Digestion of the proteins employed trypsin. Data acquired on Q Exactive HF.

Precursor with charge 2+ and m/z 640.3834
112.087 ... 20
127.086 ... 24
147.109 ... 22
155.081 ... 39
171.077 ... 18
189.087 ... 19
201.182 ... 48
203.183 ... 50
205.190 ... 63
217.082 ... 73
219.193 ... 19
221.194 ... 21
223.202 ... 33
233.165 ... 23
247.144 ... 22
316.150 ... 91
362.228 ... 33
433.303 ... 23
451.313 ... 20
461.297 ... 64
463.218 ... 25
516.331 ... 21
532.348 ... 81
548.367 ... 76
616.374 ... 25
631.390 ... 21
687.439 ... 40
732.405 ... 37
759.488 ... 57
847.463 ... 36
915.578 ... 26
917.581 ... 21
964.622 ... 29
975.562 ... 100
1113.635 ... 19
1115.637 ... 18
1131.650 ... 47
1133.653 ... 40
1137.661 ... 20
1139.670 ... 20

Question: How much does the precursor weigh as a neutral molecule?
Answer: By the relation M = (m/z − 1.00728) × 2, M is 1278.752 Da.

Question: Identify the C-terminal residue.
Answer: Lysine, i.e. K.

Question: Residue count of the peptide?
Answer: Its length is 8 residues.

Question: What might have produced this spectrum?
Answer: TDVFIRPK(itraq8)
Confidence: 0.98
Other possibilities: nothing close

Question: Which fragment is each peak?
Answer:
- 112.087: imm(R-NH3)
- 189.087: a2
- 217.082: b2
- 316.150: b3
- 451.313: y1
- 463.218: b4
- 516.331: int VFIR
- 532.348: y6^2
- 548.367: y2
- 631.390: precursor-H2O^2
- 687.439: y3-NH3
- 732.405: b6
- 964.622: y5

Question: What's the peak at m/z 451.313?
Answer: The annotation at m/z 451.313 is y1, which stands for the last residue (K), charge 1+.

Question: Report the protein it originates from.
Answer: Cytosol aminopeptidase (LAP3, A0A452DVV1), residues 230 to 237; the same sequence is also encoded elsewhere (other genes: 2).

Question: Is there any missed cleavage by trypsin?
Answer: None.

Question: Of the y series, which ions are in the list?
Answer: y1, y2, y5 and y6.